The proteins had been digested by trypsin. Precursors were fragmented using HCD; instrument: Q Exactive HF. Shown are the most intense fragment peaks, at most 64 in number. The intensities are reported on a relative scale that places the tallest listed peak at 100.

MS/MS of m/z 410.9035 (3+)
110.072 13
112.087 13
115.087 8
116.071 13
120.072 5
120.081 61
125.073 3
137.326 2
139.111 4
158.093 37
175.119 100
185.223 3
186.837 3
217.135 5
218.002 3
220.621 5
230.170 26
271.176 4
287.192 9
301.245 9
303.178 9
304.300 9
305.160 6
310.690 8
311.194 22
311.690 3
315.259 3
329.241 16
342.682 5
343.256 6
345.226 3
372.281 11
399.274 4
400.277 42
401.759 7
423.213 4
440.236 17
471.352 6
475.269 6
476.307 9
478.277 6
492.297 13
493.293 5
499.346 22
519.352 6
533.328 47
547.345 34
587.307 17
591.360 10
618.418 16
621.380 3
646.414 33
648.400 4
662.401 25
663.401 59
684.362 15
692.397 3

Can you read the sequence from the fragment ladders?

The precursor, m/z 410.9035 with charge state 3+, has neutral mass 1229.689 Da.

Reading from the C-terminal end, the y series starts at water plus a proton (19.018):
y1 175.119: +156.101 = R
y2 303.178: +128.059 = Q
y3 440.236: +137.058 = H
y4 587.307: +147.071 = F
y5 684.362: +97.055 = P
From the last y ion up to MH+: 546.33 = unidentified residues

We read the b series from the N-terminus, starting from a proton (1.007):
b1 287.192: +286.185 = G with the terminal +229.16
b2 400.277: +113.085 = L/I
b3 547.345: +147.068 = F

The matched peptide reads (tmt)-GLFPFHQR and has a calculated mass of 1229.687 Da. Telling L from I takes more than these masses.

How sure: firm
Ions assigned: 175.119 is y1+; 303.178 is y2+; 440.236 is y3+; 220.621 is y3++; 587.307 is y4+; 684.362 is y5+; 342.682 is y5++; 287.192 is b1+; 400.277 is b2+; 547.345 is b3+; 158.093 is y1-NH3+; 423.213 is y3-NH3+; 372.281 is a2+; 519.352 is a3+; 110.072 is H immonium; 112.087 is R-NH3 immonium; 120.081 is F immonium; 230.170 is cleaved tag